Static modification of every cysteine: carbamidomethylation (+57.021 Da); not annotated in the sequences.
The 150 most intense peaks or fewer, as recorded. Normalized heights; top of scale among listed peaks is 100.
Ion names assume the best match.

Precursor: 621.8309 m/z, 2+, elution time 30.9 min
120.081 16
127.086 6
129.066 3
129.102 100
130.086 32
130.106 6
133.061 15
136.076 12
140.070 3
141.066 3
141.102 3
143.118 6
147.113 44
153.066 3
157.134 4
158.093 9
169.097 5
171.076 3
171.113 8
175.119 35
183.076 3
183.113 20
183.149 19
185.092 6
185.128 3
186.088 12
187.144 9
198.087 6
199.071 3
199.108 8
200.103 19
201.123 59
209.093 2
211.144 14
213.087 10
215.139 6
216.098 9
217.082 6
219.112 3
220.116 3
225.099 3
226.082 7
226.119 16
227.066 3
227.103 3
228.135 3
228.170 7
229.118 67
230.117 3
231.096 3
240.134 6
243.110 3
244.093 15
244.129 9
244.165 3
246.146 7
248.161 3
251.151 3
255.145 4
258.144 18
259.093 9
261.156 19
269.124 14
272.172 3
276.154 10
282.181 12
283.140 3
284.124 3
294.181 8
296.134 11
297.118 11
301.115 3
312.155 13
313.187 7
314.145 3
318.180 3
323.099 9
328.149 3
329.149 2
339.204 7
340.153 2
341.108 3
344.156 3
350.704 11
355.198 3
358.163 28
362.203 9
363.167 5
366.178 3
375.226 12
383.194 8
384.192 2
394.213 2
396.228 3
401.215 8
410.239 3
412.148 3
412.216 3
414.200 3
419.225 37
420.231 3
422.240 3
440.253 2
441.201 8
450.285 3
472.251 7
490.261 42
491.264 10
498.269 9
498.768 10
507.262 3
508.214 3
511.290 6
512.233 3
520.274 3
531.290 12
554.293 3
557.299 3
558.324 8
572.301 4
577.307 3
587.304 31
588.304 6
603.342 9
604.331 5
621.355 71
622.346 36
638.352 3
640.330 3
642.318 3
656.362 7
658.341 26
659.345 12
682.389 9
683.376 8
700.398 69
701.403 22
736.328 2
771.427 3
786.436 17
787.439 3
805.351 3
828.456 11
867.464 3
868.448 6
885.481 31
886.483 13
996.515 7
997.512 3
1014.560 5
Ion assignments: 129.102 is y1-H2O | 130.086 is y1-NH3 | 130.106 is y1-H2O 13C | 147.113 is y1 | 201.123 is a2 | 229.118 is b2 | 258.144 is y2-H2O | 276.154 is y2 | 284.124 is internal APD | 312.155 is internal PDV | 340.153 is b3-H2O | 358.163 is b3 | 375.226 is y3 | 383.194 is internal APDV | 412.216 is internal KAPD | 441.201 is internal PDVE | 498.768 is y9-H2O++ | 572.301 is y10++ | 587.304 is y5 | 588.304 is y5 13C | 638.352 is b6-H2O | 640.330 is y6-H2O | 656.362 is b6 | 658.341 is y6 | 659.345 is y6 13C | 786.436 is y7 | 787.439 is y7 13C | 868.448 is b8 | 1014.560 is y9
Ranked matches:
#1 VEEVKAPDVEK (very high, 98%)
Modified residues: none; Formula: C54H91N13O20; Bond coverage: 9 of 10; Protein match: Treponemal membrane protein, putative (TDE_2432, Q73JI6); Protein positions: 37-47; Taxon: Treponema denticola; Observed mass: 1241.647 Da
Probably mixed in: LDQGGAPLAGTNK (2+), giving 261.156 is y2 | 362.203 is y3 | 414.200 is b4 | 419.225 is y4 | 490.261 is y5 | 603.342 is y6 | 700.398 is y7 | 828.456 is y9 | 885.481 is y10

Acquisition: organism=Treponema denticola ATCC 35405. Sample details: strain: ATCC 35405. The peptides result from digestion with trypsin. The peptides were measured on Q Exactive.